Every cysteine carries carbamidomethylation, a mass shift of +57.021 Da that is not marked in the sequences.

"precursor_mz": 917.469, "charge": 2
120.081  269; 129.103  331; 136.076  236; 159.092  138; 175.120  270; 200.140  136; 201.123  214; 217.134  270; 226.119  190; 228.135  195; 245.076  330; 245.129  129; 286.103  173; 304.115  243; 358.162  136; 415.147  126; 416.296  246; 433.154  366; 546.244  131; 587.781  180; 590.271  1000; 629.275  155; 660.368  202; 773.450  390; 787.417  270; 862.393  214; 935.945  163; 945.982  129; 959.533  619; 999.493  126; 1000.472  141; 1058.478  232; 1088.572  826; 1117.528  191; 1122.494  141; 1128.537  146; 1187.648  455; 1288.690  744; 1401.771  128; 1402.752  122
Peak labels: [(175.12, "y1"), (416.30, "y3"), (660.37, "y5"), (773.45, "y6"), (959.53, "y7"), (1088.57, "y8"), (1187.65, "y9"), (1288.69, "y10"), (1401.77, "y11"), (304.12, "b3"), (433.15, "b4"), (546.24, "b5"), (286.10, "b3-H2O"), (415.15, "b4-H2O"), (629.28, "b6-H2O"), (201.12, "internal-TV"), (245.08, "internal-DE"), (358.16, "internal-DEL"), (159.09, "imm(W)")]
Rank 1: STDELTVEWLEDKLR - 0.99
Mods: none
Elemental formula: C80H128N20O29
Matched intensity: 55%
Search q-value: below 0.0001
Observed mass: 1832.923 Da

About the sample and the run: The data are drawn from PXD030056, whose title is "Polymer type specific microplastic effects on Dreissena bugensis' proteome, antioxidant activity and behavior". The biological source of the sample is Dreissena rostriformis bugensis. Sample details: material: digestive gland. The digestion used trypsin. Acquired on Q Exactive HF-X.